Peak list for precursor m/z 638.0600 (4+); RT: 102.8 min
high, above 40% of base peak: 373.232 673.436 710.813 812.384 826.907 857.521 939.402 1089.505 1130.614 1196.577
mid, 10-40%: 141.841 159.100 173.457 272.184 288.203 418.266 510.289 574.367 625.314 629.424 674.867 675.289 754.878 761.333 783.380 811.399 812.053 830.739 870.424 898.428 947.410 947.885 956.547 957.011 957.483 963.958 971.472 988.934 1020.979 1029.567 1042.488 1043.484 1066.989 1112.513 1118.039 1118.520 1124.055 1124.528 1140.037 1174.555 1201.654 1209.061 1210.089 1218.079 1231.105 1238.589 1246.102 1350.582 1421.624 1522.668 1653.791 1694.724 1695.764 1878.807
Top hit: VSTLRVSPDGTAFC[+57.0215]SGSWDHTLR
Confidence in the match: 99%
Chemical formula: C109H169N33O36S; Error: -0.8 ppm; Cleavages seen: 17 of 22; Taxon: Mus musculus; Observed mass: 2548.211 Da
Labelled peaks:
159.100  z1+
272.184  z2+
288.203  y2+
373.232  z3+
418.266  c4+
510.289  z4+
574.367  c5+
625.314  z5+
673.436  c6+
674.867  c13++
675.289  z11++
710.813  z12++
754.878  c14++
761.333  z13++
811.399  z6+
812.053  z22+++
812.384  z22+++ iso1
826.907  c16++
857.521  c8+
870.424  c17++
898.428  z7+
939.402  z17++
971.472  y8+
988.934  z18++
1020.979  c19++
1029.567  c10+
1042.488  z9+
1043.484  z9+H+
1066.989  z19++
1089.505  c20++
1130.614  c11+
1140.037  c21++
1196.577  c22++
1201.654  c12+
1350.582  z11+H+
1421.624  z12+H+
1522.668  z13+H+
1694.724  z15+H+
1878.807  z17+H+

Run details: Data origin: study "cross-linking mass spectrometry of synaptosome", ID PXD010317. Organism(s): Mus musculus. Sample conditions: run type: fraction series; strain: C57BL/6; material: hippocampus; extract: synaptosome fraction; treatment: DSSO cross-linking; fraction: SCX fraction 18. The sample was digested using trypsin. Run on LTQ Orbitrap Elite, fragmented with ETD.